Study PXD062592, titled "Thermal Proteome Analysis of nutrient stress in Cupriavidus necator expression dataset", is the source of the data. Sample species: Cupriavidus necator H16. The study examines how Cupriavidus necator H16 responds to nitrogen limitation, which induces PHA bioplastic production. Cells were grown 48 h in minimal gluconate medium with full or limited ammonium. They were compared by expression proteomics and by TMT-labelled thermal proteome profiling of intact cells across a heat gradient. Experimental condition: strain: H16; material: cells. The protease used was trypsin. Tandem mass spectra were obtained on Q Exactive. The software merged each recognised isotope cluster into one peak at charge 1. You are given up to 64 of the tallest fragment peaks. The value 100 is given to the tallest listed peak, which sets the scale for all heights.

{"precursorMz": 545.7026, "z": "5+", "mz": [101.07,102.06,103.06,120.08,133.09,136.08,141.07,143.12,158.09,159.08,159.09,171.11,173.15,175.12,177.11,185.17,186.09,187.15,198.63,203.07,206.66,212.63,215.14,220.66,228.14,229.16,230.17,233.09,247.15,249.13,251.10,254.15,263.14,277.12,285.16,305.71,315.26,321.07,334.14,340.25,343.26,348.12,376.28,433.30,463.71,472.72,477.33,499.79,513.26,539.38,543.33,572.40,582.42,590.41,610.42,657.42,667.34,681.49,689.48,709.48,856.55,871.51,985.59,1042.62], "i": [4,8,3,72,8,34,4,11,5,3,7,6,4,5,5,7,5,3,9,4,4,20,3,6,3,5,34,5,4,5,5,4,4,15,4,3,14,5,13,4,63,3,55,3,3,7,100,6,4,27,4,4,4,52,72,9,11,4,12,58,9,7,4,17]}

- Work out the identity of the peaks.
  102.06 -> E immonium | 120.08 -> F immonium | 136.08 -> Y immonium | 141.07 -> internal SA-H2O | 143.12 -> internal VA-CO | 158.09 -> internal NA-CO | 159.08 -> internal SA | 171.11 -> internal VA | 186.09 -> internal NA | 187.15 -> internal IT-CO | 203.07 -> internal DS | 215.14 -> internal IT | 228.14 -> internal IN | 230.17 -> tag ion | 233.09 -> internal YS-H2O | 247.15 -> internal VF | 249.13 -> internal FE-CO | 251.10 -> internal YS | 277.12 -> internal FE | 285.16 -> internal GIN | 315.26 -> a1 | 334.14 -> internal FEG | 343.26 -> b1 | 376.28 -> y1 | 477.33 -> y2 | 539.38 -> b3 | 572.40 -> y3-H2O | 582.42 -> a4 | 590.41 -> y3 | 610.42 -> b4 | 681.49 -> a5 | 689.48 -> y4 | 709.48 -> b5 | 856.55 -> b6 | 985.59 -> b7 | 1042.62 -> b8

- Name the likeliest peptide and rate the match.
  (tmt)-IPVAVFEGINAGDSDYSAVITK(tmt)
Posterior probability: 0.99

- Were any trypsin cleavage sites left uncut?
  Zero.

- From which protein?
  ABC-type transporter, periplasmic component: HAAT family (livK1, Q0K8G3), residues 192 to 213.

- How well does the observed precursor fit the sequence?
  The theoretical m/z is 545.7030, which gives an error of -0.8 ppm.